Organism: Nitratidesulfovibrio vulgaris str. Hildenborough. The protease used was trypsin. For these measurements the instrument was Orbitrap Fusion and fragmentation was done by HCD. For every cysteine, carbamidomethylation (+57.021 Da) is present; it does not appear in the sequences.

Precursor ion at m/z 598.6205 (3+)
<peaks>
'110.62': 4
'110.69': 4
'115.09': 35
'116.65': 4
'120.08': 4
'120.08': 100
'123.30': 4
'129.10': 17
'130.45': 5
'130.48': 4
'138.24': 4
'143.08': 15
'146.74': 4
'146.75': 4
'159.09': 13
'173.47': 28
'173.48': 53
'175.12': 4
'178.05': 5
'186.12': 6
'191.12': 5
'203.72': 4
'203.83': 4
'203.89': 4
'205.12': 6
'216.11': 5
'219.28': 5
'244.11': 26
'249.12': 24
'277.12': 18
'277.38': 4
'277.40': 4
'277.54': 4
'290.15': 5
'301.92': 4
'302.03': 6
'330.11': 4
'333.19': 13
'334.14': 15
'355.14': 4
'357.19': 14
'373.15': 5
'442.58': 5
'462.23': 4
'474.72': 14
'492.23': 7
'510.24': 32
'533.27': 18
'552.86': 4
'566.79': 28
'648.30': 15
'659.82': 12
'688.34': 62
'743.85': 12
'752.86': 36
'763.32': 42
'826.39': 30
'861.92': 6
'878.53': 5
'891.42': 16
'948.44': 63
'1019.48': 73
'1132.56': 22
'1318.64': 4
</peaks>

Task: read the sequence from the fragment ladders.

For the precursor at m/z 598.6205 in charge state 3+, the neutral mass is 1792.840 Da.

y series read C-terminus first; origin at water plus a proton (19.018):
y1 175.12: +156.10 = R
y3 333.19: +158.07 = a gap, perhaps A + S, or G + T
y4 462.23: +129.04 = E
y5 533.27: +71.04 = A
y6 648.30: +115.03 = D
y7 763.32: +115.02 = D
y8 891.42: +128.10 = K
y9 948.44: +57.02 = G
y10 1019.48: +71.04 = A
y11 1132.56: +113.08 = L/I
y12 1318.64: +186.08 = W
MH+ minus the last y ion: 475.21 = a stretch that the mass alone does not identify

b fragments, read from the N-terminus, starting with one proton (1.007):
b2 143.08: +142.07 = possibly A + A
b3 290.15: +147.07 = F

Joining the ladders at b 290.15 and y 1318.64: 186.06 = a gap, perhaps W, or A + D, or E + G

Reading, N- to C-terminus: {142.07}F{186.06}WLAGKDDAE{158.07}R (unresolved stretches are given as masses). I and L are not distinguished.

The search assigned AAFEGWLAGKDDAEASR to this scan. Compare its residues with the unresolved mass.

142.07 Da is AA, whose residues add up to 142.074.
186.06 Da is EG, whose residues add up to 186.064.
158.07 Da is AS, whose residues add up to 158.069.
The whole peptide comes to 1792.838 Da, against 1792.840 measured.

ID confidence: secure, 99%
Matched peaks: 115.09 a2+ | 120.08 immonium F | 143.08 b2+ | 159.09 immonium W | 175.12 y1+ | 186.12 internal GK | 216.11 internal GW-CO | 244.11 internal GW | 249.12 internal FE-CO | 277.12 internal FE | 290.15 b3+ | 333.19 y3+ | 334.14 internal FEG | 355.14 internal EGW-H2O | 357.19 internal GWL | 373.15 internal EGW | 462.23 y4+ | 474.72 y9++ | 510.24 y10++ | 533.27 y5+ | 566.79 y11++ | 648.30 y6+ | 659.82 y12++ | 688.34 y13++ | 743.85 y14-H2O++ | 752.86 y14++ | 763.32 y7+ | 826.39 y15++ | 861.92 y16++ | 891.42 y8+ | 948.44 y9+ | 1019.48 y10+ | 1132.56 y11+ | 1318.64 y12+